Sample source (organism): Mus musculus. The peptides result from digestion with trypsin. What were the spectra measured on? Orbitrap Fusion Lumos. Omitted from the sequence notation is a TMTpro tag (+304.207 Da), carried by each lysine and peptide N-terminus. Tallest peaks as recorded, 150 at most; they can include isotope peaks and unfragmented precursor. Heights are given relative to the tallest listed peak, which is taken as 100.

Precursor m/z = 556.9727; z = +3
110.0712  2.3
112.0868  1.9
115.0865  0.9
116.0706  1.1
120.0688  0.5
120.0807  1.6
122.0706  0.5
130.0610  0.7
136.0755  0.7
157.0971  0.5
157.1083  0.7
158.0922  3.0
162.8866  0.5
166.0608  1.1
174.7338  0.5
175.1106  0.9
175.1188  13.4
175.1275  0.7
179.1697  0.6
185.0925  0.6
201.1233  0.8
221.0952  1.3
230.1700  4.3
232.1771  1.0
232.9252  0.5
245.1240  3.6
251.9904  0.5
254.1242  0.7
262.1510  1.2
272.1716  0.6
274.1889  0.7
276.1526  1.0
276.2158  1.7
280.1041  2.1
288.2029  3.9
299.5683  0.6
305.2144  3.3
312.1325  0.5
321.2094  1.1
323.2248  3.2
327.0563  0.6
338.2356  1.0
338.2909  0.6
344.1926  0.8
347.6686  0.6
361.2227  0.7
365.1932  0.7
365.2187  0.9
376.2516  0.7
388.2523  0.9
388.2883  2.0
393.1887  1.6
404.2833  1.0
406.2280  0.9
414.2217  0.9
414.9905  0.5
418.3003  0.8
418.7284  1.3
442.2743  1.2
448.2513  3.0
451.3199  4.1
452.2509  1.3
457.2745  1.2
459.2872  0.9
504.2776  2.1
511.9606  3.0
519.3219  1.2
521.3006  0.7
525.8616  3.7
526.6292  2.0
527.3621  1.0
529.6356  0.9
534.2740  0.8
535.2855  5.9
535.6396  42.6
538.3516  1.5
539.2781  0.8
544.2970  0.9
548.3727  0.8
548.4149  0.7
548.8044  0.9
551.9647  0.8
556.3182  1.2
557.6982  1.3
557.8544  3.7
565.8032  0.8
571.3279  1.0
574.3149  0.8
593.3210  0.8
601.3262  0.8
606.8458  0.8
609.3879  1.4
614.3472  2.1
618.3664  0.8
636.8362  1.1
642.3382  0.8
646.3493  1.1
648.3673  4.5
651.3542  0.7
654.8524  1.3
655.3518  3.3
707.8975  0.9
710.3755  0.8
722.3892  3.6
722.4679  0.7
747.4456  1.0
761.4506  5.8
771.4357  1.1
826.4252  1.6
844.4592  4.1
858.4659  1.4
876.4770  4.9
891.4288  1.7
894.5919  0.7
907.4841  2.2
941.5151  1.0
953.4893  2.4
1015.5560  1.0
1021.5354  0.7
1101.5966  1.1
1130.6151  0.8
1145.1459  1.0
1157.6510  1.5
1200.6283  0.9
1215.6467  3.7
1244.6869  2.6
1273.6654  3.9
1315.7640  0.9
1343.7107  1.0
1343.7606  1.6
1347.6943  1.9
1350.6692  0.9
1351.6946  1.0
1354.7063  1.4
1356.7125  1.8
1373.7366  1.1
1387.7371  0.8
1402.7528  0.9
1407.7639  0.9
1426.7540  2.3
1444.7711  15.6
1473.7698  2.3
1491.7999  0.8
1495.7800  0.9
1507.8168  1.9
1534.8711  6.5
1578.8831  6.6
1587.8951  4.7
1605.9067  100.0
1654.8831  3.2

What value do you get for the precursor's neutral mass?
Using (m/z − 1.00728) × 3, the mass is 1667.896 Da.

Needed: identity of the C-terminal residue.
Arginine, symbol R.

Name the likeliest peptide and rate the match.
M[Oxidation]ANRDLLSSVSR - 99%

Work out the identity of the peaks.
prec-CH4SO+++ 535.6396; y1 175.1188; y5 535.2855; y7 761.4506; y8 876.4770; y6 648.3673; b5-CH4SO 844.4592; y2-NH3 245.1240; tag ion 305.2144; y1-NH3 158.0922; y4 448.2513; b9-CH4SO 1244.6869; immonium R-NH3 112.0868; b5-NH3 891.4288; b10-CH4SO 1343.7606; y8-H2O 858.4659; b9++ 654.8524; b1 452.2509; y2 262.1510; y9-NH3 1015.5560; b10 1407.7639; y11-NH3 1200.6283; b2-CH4SO 459.2872; y3-NH3 344.1926; y1-H2O 157.1083; y3 361.2227; b6 1021.5354

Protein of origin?
Annexin A7 (Anxa7, Q07076), residues 361 to 372.

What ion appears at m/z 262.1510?
Ion y2 is the peak at m/z 262.1510: the last 2 residues (SR), charge 1+.